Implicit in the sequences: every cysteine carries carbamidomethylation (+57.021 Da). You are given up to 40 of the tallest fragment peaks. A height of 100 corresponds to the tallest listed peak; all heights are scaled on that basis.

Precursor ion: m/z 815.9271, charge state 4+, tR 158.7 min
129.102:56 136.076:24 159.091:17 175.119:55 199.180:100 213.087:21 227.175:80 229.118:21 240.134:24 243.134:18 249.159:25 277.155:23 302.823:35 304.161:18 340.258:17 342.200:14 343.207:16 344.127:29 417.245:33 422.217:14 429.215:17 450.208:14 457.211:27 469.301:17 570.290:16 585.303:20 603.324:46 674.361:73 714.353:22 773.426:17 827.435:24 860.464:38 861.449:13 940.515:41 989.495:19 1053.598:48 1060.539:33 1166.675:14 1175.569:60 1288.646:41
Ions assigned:
y1 +R	175.119
y2 +E	304.161
y3 +L	417.245
y4 +W	603.324
y5 +A	674.361
y6 +V	773.426
y7 +S	860.464
y8 +E	989.495
y9 +A	1060.539
y10 +D	1175.569
y11 +L	1288.646
b2 +LL	227.175
b3 +L	340.258
b4 +E	469.301
b8	940.515
b9 +L	1053.598
b10 +L	1166.675
y7-NH3^2	422.217
a2	199.180
internal PD	213.087
internal LD	229.118
internal LE	243.134
internal LLD	342.200
internal PDM	344.127
internal WLE	429.215
internal PTNH	450.208
internal PDML	457.211
imm. W	159.091
Candidate: LLLEKPDMLLLDEPTNHLDAESVAWLER (99%)
Theoretical neutral mass: 3259.6799 Da; Intensity explained: 76%; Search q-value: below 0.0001; Protein: Energy-dependent translational throttle protein EttA (ettA, B4EY48); Position in protein: 176-203; Precursor neutral mass: 3259.679 Da; Order not fixed by the main ion series: K5-M8, L11-H17

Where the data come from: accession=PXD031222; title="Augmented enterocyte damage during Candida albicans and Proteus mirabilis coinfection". Organisms in this study: Candida albicans and Proteus mirabilis HI4320. Sample conditions: strain: HI4320; medium: KBM cell culture medium; treatment: none (unconditioned medium); time: 5 h. Proteins were proteolysed with trypsin. The peptides were measured on Q Exactive HF.